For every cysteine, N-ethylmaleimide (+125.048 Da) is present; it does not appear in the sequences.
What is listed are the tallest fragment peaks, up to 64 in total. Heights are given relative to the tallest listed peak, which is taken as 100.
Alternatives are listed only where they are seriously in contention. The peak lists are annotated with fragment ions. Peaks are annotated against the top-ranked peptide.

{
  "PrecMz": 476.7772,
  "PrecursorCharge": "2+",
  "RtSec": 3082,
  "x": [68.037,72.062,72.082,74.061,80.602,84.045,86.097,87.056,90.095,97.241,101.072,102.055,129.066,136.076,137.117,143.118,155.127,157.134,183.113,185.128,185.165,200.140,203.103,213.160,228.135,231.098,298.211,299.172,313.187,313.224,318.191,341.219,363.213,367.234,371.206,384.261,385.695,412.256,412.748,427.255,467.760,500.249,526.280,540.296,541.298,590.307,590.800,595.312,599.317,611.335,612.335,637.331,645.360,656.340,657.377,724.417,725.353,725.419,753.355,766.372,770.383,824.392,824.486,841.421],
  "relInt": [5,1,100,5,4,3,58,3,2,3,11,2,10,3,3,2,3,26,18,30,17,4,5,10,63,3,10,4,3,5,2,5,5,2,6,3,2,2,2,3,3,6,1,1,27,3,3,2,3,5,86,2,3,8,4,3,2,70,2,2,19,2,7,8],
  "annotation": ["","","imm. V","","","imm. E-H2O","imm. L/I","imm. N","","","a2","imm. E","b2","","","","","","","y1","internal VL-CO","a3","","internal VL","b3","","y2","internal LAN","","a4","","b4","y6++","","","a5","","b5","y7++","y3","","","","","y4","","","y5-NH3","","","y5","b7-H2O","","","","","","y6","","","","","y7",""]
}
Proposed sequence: GAVLANELR(+10), 99%
Mass error: +2.3 ppm | Share of listed intensity explained: 76% | Cleavages seen: 7 of 8 | From protein: Eukaryotic translation initiation factor 3 subunit D-1 (eIF3d1, Q9VCK0)

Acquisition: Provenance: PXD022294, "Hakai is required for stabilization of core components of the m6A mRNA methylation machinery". The sample was sourced from Drosophila melanogaster. Sample details: strain: S2R+; material: cells; silac mix: Hakai knockdown (heavy) vs lacZ control knockdown (light), forward. Enzyme: trypsin. Run on Q Exactive Plus, fragmented with HCD.